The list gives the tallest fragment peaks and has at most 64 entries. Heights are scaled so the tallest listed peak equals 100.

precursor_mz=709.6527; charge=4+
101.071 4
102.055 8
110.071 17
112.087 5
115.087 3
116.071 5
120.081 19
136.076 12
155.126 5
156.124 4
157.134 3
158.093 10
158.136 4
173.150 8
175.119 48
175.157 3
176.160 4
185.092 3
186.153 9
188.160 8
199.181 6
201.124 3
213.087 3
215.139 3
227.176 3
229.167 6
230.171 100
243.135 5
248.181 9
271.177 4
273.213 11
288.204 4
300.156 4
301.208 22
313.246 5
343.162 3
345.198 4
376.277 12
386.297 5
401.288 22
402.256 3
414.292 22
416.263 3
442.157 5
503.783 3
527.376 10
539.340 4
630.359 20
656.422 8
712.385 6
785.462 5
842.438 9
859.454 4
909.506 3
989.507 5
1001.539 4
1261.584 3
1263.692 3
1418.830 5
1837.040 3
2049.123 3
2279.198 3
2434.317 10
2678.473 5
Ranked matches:
1. [TMT6plex]-ALIEESEMK[TMT6plex]K[TMT6plex]FPDNDLLR (confident)
Molecular formula: C118[13C]12H214N27[15N]3O37S; Calculated monoisotopic mass: 2834.5821 Da; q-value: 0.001; Protein's organism: Homo sapiens
Ions assigned:
y1	175.119
y2	288.204
y3	401.288
y5	630.359
y7	842.438
y8	989.507
b1	301.208
b2	414.292
b3	527.376
b4	656.422
b5	785.462
b7	1001.539
y1-NH3	158.093
y2-NH3	271.177
a1	273.213
a2	386.297
int PD-CO	185.092
int LI-CO	199.181
int PD	213.087
int IE-CO	215.139
int LI	227.176
int IE	243.135
int NDL	343.162
int PDND	442.157
E immonium	102.055
R-NH3 immonium	112.087
F immonium	120.081
whole tag	230.171

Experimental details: Organism(s): Homo sapiens. Experimental condition: strain: iPSC line with NKX2-1 GFP and SFTPC tdTomato reporters; material: iPSC-derived alveolar epithelial type 2 cells; genotype: doxycycline-inducible KRAS G12D in AAVS1; extract: whole proteome; tmt mix: doxycycline vs vehicle. The proteins underwent trypsin digestion. Mass spectrometer used: Q Exactive HF-X. Fragment peaks have been charge-reduced to 1+ wherever their charge could be determined.